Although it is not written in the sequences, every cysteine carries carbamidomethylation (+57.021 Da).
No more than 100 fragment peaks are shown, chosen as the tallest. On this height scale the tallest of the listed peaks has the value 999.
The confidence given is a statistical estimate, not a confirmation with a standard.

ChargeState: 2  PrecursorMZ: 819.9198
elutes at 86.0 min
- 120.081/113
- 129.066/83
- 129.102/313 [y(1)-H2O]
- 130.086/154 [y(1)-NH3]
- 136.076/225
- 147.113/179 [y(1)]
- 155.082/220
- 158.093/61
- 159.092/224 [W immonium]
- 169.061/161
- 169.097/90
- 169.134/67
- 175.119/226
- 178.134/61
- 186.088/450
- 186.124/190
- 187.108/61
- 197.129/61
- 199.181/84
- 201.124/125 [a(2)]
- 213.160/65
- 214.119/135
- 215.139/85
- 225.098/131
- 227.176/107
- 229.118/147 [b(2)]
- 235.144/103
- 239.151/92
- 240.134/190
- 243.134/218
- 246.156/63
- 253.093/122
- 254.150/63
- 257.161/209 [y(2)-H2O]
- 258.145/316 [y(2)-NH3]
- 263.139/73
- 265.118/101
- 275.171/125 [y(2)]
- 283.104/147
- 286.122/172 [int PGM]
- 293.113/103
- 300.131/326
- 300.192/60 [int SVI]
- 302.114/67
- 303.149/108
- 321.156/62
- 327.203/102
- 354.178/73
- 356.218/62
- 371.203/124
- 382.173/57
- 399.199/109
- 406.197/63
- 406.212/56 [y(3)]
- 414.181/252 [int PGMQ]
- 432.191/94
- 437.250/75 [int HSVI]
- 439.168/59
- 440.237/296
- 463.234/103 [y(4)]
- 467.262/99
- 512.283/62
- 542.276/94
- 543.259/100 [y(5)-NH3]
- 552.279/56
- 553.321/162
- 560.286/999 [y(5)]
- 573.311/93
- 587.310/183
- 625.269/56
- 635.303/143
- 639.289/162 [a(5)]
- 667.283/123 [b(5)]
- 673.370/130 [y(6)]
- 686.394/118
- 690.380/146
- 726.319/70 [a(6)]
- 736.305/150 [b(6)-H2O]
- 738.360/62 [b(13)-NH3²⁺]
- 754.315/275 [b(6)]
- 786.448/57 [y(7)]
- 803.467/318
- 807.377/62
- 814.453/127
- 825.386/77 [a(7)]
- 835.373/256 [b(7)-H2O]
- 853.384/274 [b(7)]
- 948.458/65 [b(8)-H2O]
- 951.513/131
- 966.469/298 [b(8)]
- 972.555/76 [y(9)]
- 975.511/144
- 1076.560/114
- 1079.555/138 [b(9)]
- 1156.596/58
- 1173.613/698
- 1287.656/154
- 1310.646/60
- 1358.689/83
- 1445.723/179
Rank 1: LDWDHSVIIPGMQK
Conf.: 99%
Modifications: none | Formula: C74H115N19O21S | Monoisotopic mass: 1637.8236 Da | Precursor mass error: +0.9 ppm | Explained intensity: 40% | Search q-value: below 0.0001 | Residues whose order the peaks leave open: L1-D2, W3-H5

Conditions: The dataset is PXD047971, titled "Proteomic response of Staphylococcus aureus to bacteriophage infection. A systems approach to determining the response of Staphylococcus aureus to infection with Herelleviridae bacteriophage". The sample material stems from Staphylococcus aureus. Cells were lysed with lysostaphin and deoxycholate, reduced with TCEP, alkylated with chloroacetamide, precipitated with chloroform-methanol, digested with trypsin and desalted on C18. Analysis was by nanoLC reversed-phase C18 on a Q Exactive HF-X with nano-ESI. Recorded for this sample: strain: SA191REV (sequence type 239); material: cells; medium: LB. Proteolysis was carried out with trypsin.